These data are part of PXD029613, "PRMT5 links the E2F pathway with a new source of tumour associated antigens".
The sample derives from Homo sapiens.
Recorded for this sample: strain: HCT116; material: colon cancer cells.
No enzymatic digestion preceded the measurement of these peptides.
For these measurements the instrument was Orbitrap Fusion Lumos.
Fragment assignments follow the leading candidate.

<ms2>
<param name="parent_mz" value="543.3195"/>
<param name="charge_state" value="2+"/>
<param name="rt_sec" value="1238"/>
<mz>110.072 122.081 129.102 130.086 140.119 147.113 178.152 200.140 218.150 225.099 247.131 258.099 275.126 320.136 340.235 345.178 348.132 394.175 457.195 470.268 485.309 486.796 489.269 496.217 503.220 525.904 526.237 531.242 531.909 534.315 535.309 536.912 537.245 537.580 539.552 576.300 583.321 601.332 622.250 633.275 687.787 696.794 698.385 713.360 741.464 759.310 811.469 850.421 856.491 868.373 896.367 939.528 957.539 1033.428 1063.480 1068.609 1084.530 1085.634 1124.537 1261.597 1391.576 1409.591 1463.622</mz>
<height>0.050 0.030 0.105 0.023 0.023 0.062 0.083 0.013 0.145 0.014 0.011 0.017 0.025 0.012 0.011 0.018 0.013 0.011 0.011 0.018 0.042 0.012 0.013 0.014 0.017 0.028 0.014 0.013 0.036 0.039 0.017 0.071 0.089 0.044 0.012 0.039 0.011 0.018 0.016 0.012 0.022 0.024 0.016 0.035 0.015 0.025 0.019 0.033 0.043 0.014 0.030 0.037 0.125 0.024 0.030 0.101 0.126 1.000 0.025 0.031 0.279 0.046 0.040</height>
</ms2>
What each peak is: y1 = 147.113, y4 = 485.309, y6 = 741.464, y7 = 856.491, y8 = 957.539, b3 = 345.178, b5 = 601.332, b6 = 698.385, b7 = 811.469, b8 = 939.528, b8 2+ = 470.268, y1-H2O = 129.102, y1-NH3 = 130.086, b5-H2O = 583.321, p-H2O 2+ = 534.315, p = 1085.634
Matches:
#1 KTDKQPLQK [90%]
Chemical formula: C47H84N14O15
Calculated monoisotopic mass: 1084.6241 Da
Precursor mass error: +0.4 ppm
Share of listed intensity explained: 47%
Backbone bonds with an ion: 7 of 8
Taxon: Homo sapiens